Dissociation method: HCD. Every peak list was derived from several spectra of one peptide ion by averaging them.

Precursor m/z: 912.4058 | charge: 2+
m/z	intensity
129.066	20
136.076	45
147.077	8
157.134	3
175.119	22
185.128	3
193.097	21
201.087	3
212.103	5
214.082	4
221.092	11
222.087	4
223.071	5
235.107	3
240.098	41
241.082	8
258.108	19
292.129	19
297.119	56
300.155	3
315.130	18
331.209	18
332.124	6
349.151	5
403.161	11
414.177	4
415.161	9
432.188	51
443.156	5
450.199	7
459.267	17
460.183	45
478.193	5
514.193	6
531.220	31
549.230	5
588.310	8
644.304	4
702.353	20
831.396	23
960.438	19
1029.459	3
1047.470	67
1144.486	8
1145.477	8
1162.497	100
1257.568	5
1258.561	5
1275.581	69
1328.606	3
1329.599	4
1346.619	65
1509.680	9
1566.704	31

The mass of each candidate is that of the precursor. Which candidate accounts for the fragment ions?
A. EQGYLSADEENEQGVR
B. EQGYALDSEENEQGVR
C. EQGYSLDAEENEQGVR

(B)
Matched b and y ions stand at 13 for A, 17 for B and 13 for C.

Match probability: 99%
Fragment matches:
  1162.497 y10
  1275.581 y11
  1047.470 y9
  1346.619 y12
  297.119 b3-18
  136.076 immonium Y
  460.183 b4-18
  240.098 b2-18
  1566.704 y14
  531.220 b5-18
  831.396 y7
  175.119 y1
  193.097 GY-28 internal
  702.353 y6
  258.108 b2
  292.129 GYA internal
  960.438 y8
  315.130 b3
  331.209 y3
  459.267 y4
  221.092 GY internal
  1509.680 y13
  1145.477 y10-17
  588.310 y5
  241.082 b2-17
  1144.486 y10-18
  450.199 a4
  349.151 QGY internal
  549.230 b5
  1258.561 y11-17
  1257.568 y11-18
  478.193 b4
  644.304 b6-18
  1329.599 y12-17
  235.107 YA internal
  157.134 AL-28 internal
  1029.459 y9-18
  1328.606 y12-18
  300.155 ALD internal
  185.128 AL internal